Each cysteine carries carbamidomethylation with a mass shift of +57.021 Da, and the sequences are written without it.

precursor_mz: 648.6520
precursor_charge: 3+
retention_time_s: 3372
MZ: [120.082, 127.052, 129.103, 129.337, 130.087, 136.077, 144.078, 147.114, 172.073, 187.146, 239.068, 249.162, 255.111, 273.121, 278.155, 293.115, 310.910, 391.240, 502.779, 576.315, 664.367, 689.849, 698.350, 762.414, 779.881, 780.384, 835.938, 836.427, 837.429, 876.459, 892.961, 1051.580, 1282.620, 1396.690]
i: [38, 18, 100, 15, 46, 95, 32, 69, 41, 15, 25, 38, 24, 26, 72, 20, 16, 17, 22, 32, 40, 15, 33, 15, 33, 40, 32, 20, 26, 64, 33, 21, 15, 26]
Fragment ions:
ion	m/z
y1 +K	147.114
y2 +M	278.155
y3 +I	391.240
y6 +ELE	762.414
y7 +N	876.459
y8++ +K	502.779
y9++ +F	576.315
y11++ +ED	698.350
y12++ +Y	779.881
y13++ +L	836.427
b2 +NG	172.073
b3 +T	273.121
y1-H2O	129.103
y1-NH3	130.087
b3-H2O	255.111
a2	144.078
int YE	293.115
Imm-F	120.082
Imm-Y	136.077
y12++ 13C	780.384
Match: NGTLYEDFKNELEIMK
Confidence: 99%
Could also be: none
Elemental formula: C86H134N20O29S; Theoretical neutral mass: 1942.9346 Da; Share of listed intensity explained: 71%; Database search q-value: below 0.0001; Species: Trichoplusia ni; Neutral mass: 1942.934 Da

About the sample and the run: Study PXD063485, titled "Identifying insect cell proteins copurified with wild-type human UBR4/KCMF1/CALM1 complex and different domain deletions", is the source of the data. The analysed material came from Trichoplusia ni. Recorded for this sample: strain: High Five cells; material: purified recombinant human UBR4/KCMF1/CALM1 complex with copurified insect proteins; extract: HisTrap affinity and size-exclusion purification. The sample was digested using trypsin. Instrument: Orbitrap Exploris 480; fragmentation: HCD.